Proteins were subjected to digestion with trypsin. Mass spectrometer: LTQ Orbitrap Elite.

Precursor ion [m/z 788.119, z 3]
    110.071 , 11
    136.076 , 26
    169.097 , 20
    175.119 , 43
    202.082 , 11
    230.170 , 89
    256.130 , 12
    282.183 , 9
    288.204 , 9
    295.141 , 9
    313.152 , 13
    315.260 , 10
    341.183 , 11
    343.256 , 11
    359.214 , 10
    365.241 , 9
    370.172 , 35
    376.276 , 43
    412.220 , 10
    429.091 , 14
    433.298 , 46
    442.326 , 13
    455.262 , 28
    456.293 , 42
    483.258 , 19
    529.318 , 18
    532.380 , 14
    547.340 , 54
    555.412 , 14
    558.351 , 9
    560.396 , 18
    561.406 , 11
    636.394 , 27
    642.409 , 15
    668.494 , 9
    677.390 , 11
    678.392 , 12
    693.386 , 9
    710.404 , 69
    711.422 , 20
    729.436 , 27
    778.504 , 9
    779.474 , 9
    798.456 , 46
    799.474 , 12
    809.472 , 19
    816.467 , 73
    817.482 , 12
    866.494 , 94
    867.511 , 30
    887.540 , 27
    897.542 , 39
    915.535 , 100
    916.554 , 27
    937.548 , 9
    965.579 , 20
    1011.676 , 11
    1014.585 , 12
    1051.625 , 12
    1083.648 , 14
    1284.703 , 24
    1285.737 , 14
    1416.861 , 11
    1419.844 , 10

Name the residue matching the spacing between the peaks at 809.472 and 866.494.
The gap equals 57.022 and corresponds to glycine (G), which has a residue mass of 57.021.

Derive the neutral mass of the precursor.
Subtract 1.00728 from the m/z and multiply the result by 3: 2361.335 Da.

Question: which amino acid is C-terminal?
Lysine, i.e. K.

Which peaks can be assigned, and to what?
Y immonium = 136.076 | internal PA = 169.097 | internal SGG = 202.082 | tag ion = 230.170 | internal PAS = 256.130 | internal PASG = 313.152 | b1 = 359.214 | internal PASGG = 370.172 | y1 = 376.276 | y2 = 433.298 | internal PASGGL = 483.258 | b3 = 529.318 | y3 = 547.340 | b4 = 642.409 | y4 = 710.404 | b5-H2O = 711.422 | b5 = 729.436 | b6-H2O = 798.456 | y5 = 809.472 | b6 = 816.467 | y6 = 866.494 | a7 = 887.540 | b7 = 915.535 | b12 = 1284.703

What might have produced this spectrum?
[TMT6plex]-ELGLSSVPASGGLVGVYNGK[TMT6plex]
Conf.: 99%